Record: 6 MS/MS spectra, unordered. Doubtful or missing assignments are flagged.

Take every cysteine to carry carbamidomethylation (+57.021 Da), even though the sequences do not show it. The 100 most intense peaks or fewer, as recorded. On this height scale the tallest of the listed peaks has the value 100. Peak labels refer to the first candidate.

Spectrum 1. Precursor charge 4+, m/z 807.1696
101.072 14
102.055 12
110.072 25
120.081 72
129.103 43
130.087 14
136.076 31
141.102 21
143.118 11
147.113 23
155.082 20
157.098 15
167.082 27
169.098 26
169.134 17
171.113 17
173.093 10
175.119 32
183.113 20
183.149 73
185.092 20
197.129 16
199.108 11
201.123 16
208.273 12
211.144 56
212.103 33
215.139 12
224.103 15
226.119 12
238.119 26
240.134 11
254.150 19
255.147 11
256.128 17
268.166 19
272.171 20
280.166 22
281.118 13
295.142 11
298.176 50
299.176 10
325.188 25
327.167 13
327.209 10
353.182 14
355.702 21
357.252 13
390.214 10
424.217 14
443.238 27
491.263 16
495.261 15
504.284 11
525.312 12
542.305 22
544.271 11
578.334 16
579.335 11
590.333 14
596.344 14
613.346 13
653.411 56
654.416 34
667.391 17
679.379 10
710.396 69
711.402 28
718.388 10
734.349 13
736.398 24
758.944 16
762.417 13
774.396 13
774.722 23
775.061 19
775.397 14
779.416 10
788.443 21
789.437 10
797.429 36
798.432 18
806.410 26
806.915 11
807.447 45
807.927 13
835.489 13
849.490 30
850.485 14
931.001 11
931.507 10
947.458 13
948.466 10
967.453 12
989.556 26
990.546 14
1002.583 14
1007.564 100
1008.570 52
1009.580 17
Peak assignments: none
Proposed sequence: no reliable match

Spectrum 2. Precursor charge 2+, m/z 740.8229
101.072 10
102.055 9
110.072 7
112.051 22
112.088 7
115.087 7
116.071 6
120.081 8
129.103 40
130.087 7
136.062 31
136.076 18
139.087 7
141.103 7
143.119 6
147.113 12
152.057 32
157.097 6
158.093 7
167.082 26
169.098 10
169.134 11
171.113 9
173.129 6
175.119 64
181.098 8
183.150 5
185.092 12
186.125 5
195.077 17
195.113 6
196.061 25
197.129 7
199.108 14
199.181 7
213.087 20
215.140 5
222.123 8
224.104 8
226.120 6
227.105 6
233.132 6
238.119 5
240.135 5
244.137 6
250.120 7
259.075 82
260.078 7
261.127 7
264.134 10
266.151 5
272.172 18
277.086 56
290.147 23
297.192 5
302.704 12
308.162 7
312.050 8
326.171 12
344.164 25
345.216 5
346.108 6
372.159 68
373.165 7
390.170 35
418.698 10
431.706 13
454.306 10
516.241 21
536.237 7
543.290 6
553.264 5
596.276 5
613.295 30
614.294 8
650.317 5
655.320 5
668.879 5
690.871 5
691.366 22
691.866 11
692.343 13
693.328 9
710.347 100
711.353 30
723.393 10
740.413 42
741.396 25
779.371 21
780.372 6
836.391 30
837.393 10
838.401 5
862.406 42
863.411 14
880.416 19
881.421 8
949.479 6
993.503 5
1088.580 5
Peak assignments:
710.347: y6
259.075: b2-H2O
372.159: b3-H2O
175.119: y1
277.086: b2
390.170: b3
613.295: y5
711.353: y6 iso1
290.147: y2
516.241: y4
779.371: y7-H3PO4
213.087: b2-CH4SO
880.416: y8-H3PO4
199.108: PE-CO internal
692.343: y6-H2O
326.171: b3-CH4SO
102.055: a1
693.328: y6-NH3
614.294: y5 iso1
881.421: y8-H3PO4 iso1
197.129: LT-H2O internal
536.237: PPPED internal
112.088: R-NH3 immonium
373.165: b3-H2O iso1
261.127: M[Oxidation]L internal
158.093: y1-NH3
260.078: b2-H2O iso1
780.372: y7-H3PO4 iso1
195.113: PP internal
227.105: PE internal
233.132: M[Oxidation]L-CO internal
993.503: y9-H3PO4
215.140: LT internal
Proposed sequence: EM[Oxidation]LLTS[Phospho]PPPEDR (95%); EM[Oxidation]LLT[Phospho]SPPPEDR (5%)
Modifications: oxidation on M2 and phosphorylation on S6; Elemental formula: C59H98N15O25PS; Share of listed intensity explained: 47%; Stretches of unproven order: E1-M2, L4-S6, P9-E10

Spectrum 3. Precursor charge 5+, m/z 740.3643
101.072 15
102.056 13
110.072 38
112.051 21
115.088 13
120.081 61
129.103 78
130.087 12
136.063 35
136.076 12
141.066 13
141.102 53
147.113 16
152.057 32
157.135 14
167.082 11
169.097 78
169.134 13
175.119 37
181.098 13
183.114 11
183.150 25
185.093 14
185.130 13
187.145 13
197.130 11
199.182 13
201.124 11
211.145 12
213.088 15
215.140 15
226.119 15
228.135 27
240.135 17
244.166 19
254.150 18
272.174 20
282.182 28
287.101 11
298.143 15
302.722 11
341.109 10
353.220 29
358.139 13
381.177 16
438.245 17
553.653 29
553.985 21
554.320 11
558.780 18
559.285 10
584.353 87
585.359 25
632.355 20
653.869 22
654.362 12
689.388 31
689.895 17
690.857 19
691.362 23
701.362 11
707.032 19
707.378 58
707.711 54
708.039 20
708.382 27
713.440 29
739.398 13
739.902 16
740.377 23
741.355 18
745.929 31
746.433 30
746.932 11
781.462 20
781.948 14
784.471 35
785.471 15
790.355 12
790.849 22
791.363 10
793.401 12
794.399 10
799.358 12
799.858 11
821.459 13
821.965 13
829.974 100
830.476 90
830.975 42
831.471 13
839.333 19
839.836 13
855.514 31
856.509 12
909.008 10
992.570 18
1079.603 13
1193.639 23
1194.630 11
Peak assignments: none
Proposed sequence: none found

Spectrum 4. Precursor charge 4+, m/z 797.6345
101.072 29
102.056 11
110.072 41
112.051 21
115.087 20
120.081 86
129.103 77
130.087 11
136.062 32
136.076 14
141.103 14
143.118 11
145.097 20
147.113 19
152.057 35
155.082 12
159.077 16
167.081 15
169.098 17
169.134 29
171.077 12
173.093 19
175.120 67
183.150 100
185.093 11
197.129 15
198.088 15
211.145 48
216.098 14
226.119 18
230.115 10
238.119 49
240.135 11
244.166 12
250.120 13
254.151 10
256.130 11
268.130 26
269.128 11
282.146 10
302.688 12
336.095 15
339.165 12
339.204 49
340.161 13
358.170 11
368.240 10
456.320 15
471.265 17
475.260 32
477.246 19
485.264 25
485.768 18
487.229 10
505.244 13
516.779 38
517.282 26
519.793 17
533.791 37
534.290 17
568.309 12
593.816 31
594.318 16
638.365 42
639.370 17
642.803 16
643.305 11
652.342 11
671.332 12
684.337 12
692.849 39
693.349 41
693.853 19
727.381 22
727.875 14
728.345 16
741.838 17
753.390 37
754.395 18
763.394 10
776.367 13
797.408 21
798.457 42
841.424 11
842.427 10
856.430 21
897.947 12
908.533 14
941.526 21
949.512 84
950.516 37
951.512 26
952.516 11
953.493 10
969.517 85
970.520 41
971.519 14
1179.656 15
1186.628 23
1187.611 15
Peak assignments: none
Proposed sequence: not identified

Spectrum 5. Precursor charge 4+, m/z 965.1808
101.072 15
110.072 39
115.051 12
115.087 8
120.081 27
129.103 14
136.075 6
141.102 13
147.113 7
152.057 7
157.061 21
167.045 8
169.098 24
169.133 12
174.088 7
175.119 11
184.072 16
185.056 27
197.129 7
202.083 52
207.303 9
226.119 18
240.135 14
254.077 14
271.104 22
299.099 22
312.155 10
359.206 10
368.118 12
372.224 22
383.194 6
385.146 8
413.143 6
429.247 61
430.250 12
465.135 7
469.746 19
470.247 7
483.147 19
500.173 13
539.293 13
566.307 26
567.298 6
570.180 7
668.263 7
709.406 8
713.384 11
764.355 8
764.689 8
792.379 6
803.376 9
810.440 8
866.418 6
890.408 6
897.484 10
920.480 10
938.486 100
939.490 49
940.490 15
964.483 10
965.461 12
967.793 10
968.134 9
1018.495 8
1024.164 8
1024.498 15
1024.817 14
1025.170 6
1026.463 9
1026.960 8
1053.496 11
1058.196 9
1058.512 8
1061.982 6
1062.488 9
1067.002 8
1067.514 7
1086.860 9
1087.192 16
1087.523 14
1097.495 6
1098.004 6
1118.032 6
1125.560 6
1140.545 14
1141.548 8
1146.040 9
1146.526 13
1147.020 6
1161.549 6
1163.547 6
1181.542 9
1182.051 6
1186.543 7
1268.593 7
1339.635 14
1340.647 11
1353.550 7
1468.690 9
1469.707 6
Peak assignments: none
Proposed sequence: unidentified

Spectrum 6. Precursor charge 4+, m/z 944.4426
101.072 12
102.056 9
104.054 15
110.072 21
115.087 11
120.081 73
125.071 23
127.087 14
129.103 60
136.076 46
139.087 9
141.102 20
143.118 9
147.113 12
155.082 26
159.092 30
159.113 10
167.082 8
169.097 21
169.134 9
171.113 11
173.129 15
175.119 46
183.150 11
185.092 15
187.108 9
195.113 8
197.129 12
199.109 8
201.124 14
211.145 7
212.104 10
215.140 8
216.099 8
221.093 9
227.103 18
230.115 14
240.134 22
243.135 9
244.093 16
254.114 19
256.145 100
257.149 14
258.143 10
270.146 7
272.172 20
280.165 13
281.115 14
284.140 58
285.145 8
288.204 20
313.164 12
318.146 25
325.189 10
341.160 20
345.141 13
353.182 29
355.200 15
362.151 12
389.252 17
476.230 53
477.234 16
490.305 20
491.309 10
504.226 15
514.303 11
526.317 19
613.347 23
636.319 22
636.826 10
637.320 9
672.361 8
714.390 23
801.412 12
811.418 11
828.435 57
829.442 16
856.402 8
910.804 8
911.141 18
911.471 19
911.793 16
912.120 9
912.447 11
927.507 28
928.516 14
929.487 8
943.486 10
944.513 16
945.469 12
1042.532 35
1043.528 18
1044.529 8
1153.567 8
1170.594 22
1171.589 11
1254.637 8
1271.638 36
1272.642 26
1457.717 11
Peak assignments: none
Proposed sequence: no confident match

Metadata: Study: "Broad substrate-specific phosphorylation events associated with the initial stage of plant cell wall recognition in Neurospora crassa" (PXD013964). This sample is of Neurospora crassa origin. Acquisition was done on Q Exactive.